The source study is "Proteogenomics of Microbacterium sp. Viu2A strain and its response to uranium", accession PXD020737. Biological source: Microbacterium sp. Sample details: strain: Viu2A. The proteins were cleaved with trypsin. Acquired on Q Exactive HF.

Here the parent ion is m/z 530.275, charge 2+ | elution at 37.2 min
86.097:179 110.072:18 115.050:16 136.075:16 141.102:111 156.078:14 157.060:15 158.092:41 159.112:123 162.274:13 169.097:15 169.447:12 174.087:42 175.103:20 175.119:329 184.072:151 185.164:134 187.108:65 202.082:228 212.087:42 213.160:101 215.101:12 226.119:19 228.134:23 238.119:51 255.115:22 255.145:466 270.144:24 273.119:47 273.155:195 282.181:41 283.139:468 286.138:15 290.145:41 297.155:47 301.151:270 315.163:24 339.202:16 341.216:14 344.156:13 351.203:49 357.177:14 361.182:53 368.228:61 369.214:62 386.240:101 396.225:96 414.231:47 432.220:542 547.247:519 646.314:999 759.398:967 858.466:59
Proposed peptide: GGSVIVDAADR [0.99]
Modified residues: none | Explained intensity: 83% | Observed mass: 1058.535 Da
Fragment annotation: 86.097 imm L/I | 115.050 b2 | 158.092 y1-17 | 159.112 internal-SV-28 | 169.097 internal-SV-18 | 174.087 a3 | 175.119 y1 | 184.072 b3-18 | 185.164 internal-VI-28 | 187.108 internal-SV | 202.082 b3 | 213.160 internal-VI | 215.101 internal-VD | 273.119 y2-17 | 273.155 a4 | 283.139 b4-18 | 286.138 internal-VDA | 290.145 y2 | 301.151 b4 | 344.156 y3-17 | 357.177 internal-VDAA | 361.182 y3 | 386.240 a5 | 396.225 b5-18 | 414.231 b5 | 432.220 y4 | 547.247 y5 | 646.314 y6 | 759.398 y7 | 858.466 y8